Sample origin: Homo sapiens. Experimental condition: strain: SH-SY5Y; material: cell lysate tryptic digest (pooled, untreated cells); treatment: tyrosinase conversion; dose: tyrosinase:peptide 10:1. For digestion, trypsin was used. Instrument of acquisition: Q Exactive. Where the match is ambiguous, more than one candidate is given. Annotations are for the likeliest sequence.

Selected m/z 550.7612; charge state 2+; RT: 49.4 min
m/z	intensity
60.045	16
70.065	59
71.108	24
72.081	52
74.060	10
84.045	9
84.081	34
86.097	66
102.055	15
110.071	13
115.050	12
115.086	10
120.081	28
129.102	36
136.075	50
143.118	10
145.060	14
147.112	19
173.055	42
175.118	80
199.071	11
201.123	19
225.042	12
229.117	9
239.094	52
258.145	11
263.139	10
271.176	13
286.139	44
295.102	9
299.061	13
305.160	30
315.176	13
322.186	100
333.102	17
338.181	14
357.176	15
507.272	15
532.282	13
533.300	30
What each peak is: 175.118 y1, 173.055 b1, 286.139 b2, 357.176 b3, 145.060 a1, 258.145 a2, 72.081 immonium V, 84.045 immonium E-H2O, 86.097 immonium L/I, 102.055 immonium E, 110.071 immonium H
Match: [+43.0058]-ELAVEGM[+15.9949]HR [90%]
Modified residues: carbamylation on the N-terminus and oxidation on M7 | Elemental formula: C44H73N15O16S | Mass error: -0.2 ppm | Bonds covered: 4 of 8 | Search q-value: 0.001 | Protein: Leucine--tRNA ligase, cytoplasmic (LARS1, Q9P2J5) | Residues: 837-845 | Species: Homo sapiens